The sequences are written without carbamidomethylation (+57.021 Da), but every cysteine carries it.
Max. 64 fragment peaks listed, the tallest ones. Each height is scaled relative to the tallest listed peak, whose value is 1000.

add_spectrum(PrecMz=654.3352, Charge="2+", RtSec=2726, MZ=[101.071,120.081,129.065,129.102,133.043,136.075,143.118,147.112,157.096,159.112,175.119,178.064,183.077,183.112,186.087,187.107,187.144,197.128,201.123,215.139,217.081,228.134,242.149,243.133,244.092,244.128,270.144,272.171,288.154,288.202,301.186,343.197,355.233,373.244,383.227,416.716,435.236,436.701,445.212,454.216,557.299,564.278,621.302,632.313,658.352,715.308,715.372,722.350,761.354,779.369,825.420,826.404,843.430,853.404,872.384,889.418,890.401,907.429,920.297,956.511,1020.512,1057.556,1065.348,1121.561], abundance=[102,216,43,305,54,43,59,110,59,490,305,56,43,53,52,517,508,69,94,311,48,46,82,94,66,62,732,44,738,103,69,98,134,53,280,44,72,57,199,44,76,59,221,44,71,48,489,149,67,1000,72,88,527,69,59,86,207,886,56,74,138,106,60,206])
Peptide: SVTIQGTGEM(ox)IR (high, 99%)
Formula: C53H94N16O20S
Precursor error: +0.6 ppm
Share of listed intensity explained: 81%
Cleavages seen: 10 of 11
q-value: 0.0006
Order not shown by the fragments: S1-V2
Peak identities:
ion	m/z
y7	779.369
y8	907.429
b3	288.154
b3-18	270.144
y8-64	843.430
b2	187.107
internal TI-28	187.144
a2	159.112
y7-64	715.372
internal TI	215.139
y1	175.119
b4-18	383.227
y5	621.302
y8-17	890.401
y10	1121.561
y8-18(2+)	445.212
y6	722.350
y9	1020.512
y10-64	1057.556
y2	288.202
Imm-Q	101.071
internal TIQ	343.197
internal VT	201.123
y8-18	889.418
internal IQ	242.149
y5-64	557.299
y9-64	956.511
y3	435.236
y6-64	658.352
internal TI-18	197.128
y7-18	761.354
y4	564.278
internal VT-18	183.112
internal QG	186.087
y8(2+)	454.216

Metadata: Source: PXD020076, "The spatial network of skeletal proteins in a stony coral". Material from Stylophora pistillata was analysed. Sample details: material: skeleton (cleaned skeletal powder); treatment: BS3 cross-linking; extract: EDTA-insoluble skeletal organic matrix. Digest: trypsin. Instrument | Q Exactive HF.